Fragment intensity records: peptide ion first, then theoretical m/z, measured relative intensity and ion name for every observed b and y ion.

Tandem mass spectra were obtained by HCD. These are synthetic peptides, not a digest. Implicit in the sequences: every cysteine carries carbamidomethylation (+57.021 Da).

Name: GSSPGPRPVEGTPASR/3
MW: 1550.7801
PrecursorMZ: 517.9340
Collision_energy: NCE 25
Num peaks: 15
145.061 3 b2
215.624 16 y4++
232.093 2 b3
333.188 1 y3
430.241 28 y4
482.746 1 b10++
531.289 1 y5
561.781 3 b12++
583.817 37 y11++
588.310 6 y6
612.328 26 y12++
660.855 100 y13++
704.371 12 y14++
717.353 2 y7
1122.554 2 b12

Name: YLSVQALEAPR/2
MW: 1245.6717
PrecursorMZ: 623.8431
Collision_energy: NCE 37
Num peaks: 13
175.119 14 y1
272.172 31 y2
277.155 64 b2
293.171 1 y5++
343.209 63 y3
364.187 24 b3
472.251 28 y4
585.336 33 y5
656.373 62 y6
784.431 65 y7
883.500 24 y8
970.532 100 y9
1083.616 6 y10

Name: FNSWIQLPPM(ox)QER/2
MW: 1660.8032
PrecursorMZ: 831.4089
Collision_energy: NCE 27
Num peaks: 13
175.119 2 y1
262.119 7 b2
349.151 4 b3
432.220 2 y3
535.230 4 b4
648.314 5 b5
676.308 3 y5
773.361 100 y6
776.373 4 b6
886.445 16 y7
889.457 11 b7
1014.504 22 y8
1127.588 11 y9

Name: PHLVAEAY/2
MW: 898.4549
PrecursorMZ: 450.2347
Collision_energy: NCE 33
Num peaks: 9
182.081 100 y1
235.119 68 b2
253.118 21 y2
324.179 1 b6++
348.203 23 b3
447.271 17 b4
518.309 18 b5
647.351 22 b6
718.388 7 b7

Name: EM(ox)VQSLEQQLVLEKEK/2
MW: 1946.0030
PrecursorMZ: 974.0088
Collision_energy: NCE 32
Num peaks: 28
147.113 14 y1
276.155 27 y2
277.085 100 b2
376.154 36 b3
404.250 51 y3
504.212 8 b4
533.293 51 y4
591.244 8 b5
646.377 93 y5
704.328 7 b6
722.406 4 y12++
745.445 47 y6
786.436 9 y13++
833.371 3 b7
835.970 13 y14++
858.529 31 y7
909.487 8 y15++
961.430 4 b8
986.588 21 y8
1089.488 4 b9
1114.647 31 y9
1202.572 4 b10
1243.689 59 y10
1301.641 3 b11
1356.773 33 y11
1443.805 73 y12
1571.864 19 y13
1670.932 13 y14